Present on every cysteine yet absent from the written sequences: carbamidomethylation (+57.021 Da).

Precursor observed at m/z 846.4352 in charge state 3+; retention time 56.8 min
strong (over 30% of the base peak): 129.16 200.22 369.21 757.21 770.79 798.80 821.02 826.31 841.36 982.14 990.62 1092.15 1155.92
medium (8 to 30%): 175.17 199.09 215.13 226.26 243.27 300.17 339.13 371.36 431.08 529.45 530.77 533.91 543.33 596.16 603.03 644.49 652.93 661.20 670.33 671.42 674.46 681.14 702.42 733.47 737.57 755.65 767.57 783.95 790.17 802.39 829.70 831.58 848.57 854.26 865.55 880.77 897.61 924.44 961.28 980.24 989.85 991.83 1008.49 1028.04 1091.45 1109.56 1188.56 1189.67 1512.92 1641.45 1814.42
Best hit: NLKWQNIKPQVDEIEFADGHR
Estimated confidence: 0.99
Mods: none
Calculated monoisotopic mass: 2536.2823 Da
Protein match: Adenosylhomocysteinase (ahcY, A9VYP7)
Residues: 351-371
Species: Methylorubrum extorquens
Observed mass: 2536.284 Da
Residues whose order the peaks leave open: N1-L2, W4-Q5, N6-I7, P9-Q10, D12-I14, F16-A17, G19-H20
Assigned peaks: 175.17 y1, 369.21 y3, 702.42 y6, 831.58 y7, 1188.56 y10, 644.49 y11^2, 1512.92 y13, 757.21 y13^2, 821.02 y14^2, 1091.45 y18^2, 1155.92 y19^2, 770.79 y19^3, 670.33 b5, 897.61 b7, 854.26 b14^2, 1028.04 b17^2, 767.57 b6-17, 200.22 a2

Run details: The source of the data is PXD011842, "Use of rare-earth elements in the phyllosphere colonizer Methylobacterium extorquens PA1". Organism of origin: Methylorubrum extorquens PA1. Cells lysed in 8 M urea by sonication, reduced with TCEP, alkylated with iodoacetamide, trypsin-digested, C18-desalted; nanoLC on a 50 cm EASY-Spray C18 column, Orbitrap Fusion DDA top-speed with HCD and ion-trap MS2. Recorded for this sample: strain: PA1; material: bacterial cells. Cleaved with trypsin. MS/MS on Orbitrap Fusion, fragmentation by HCD. Expect fragment mass errors of up to 0.5 m/z.